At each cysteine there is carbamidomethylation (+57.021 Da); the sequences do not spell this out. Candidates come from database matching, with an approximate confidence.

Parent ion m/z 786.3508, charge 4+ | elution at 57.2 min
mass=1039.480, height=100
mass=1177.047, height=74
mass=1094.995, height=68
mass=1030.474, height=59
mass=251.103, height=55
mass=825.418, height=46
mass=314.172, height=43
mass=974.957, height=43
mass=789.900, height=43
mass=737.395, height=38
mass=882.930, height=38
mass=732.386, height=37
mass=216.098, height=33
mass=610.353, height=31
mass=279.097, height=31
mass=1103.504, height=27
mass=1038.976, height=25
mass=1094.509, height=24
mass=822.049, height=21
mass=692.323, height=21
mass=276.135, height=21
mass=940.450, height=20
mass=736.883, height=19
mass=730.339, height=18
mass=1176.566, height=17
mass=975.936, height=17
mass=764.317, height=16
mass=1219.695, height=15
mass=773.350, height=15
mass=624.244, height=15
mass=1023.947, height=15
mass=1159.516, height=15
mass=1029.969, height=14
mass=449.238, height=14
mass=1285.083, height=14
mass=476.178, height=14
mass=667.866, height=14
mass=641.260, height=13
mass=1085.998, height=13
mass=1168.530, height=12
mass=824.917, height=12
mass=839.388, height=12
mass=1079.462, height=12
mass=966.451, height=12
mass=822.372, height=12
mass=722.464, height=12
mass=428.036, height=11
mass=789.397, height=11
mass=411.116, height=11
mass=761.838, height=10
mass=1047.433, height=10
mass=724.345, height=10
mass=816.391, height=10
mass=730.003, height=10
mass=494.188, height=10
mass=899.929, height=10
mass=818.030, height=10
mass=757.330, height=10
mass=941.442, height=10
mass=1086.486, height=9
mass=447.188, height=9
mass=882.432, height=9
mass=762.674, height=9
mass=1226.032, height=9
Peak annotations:
y19-H3PO4²⁺	1039.48
y21-H3PO4²⁺	1177.05
internal-YS	251.10
y15²⁺	825.42
b3	314.17
y18-H3PO4²⁺	974.96
y14²⁺	789.90
y16²⁺	882.93
y13²⁺	732.39
internal-SQ	216.10
y11²⁺	610.35
internal-DY	279.10
y20-H3PO4²⁺	1103.50
b6	692.32
internal-QF	276.14
y17²⁺	940.45
y11	1219.70
y18²⁺	1023.95
y12²⁺	667.87
b7	839.39
b9-NH3	1079.46
b7-NH3	822.37
y7	722.46
internal-DYSQ	494.19
y21²⁺	1226.03
Leading candidate: VVDYSQFQES[Phospho]DDADEDYGR[Label:13C(6)]DSGPPTK[Label:2H(4)]K[Label:2H(4)] (prob. 99%)
Formula: C123[13C]6H183[2H]8N34O55P | Monoisotopic mass: 3141.3635 Da | Error: +3.4 ppm | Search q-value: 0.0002 | Taxon: Homo sapiens | Observed mass: 3141.374 Da | Order not fixed by the main ion series: V1-D3, Y4-Q6, Q8-E9, Y17-D20, S21-K27

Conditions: Sample species: Homo sapiens. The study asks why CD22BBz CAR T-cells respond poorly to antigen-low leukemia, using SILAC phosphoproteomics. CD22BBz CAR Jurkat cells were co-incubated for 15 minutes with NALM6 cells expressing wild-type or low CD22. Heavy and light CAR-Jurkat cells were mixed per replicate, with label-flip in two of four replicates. Recorded for this sample: strain: Jurkat (CD22BBz CAR clone) co-incubated with NALM6; material: cells; time: 15 min co-incubation; extract: phosphopeptides (TiO2 and Fe-NTA enrichment); fraction: high pH fraction 5. Peptides were generated by digestion with trypsin. The spectra come from Q Exactive HF-X, and fragmentation was by HCD.